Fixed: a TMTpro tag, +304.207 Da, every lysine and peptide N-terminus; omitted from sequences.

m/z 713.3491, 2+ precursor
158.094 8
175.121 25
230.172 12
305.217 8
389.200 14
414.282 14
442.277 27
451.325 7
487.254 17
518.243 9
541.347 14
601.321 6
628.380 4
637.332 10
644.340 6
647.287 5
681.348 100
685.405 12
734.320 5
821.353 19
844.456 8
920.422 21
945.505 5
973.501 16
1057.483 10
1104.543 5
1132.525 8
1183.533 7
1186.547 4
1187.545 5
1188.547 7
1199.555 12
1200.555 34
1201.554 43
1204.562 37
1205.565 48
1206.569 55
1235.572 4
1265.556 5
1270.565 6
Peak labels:
m/z 175.12: y1
m/z 442.28: b1
m/z 541.35: b2
m/z 628.38: b3
m/z 844.46: b5
m/z 973.50: b6
m/z 487.25: b6²⁺
m/z 1104.54: b7
m/z 158.09: y1-NH3
m/z 389.20: y3-CH4SO
m/z 518.24: y4-CH4SO
m/z 647.29: y5-CH4SO
m/z 734.32: y6-CH4SO
m/z 821.35: y7-CH4SO
m/z 920.42: y8-CH4SO
m/z 414.28: a1
m/z 945.51: a6
m/z 681.35: prec-CH4SO²⁺
m/z 305.22: tag ion
Proposed peptides:
1. HVSSEEMM(+15.99)R - high, 90%
2. HVSSEEM(+15.99)MR - very low, 10%
Modifications: oxidation on M8; Formula: C51[13C]7H97N15[15N]2O20S2; Mass error: +8.7 ppm; Matched intensity: 49%; Bonds covered: 7 of 8; Precursor neutral mass: 1424.684 Da

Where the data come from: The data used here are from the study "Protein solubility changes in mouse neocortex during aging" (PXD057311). The sample analysed here came from Mus musculus. The sample: run type: fraction series; material: neocortex; fraction: basic pH fraction 42. Cleavage enzyme: trypsin. Instrument = Orbitrap Exploris 480; fragmentation = HCD.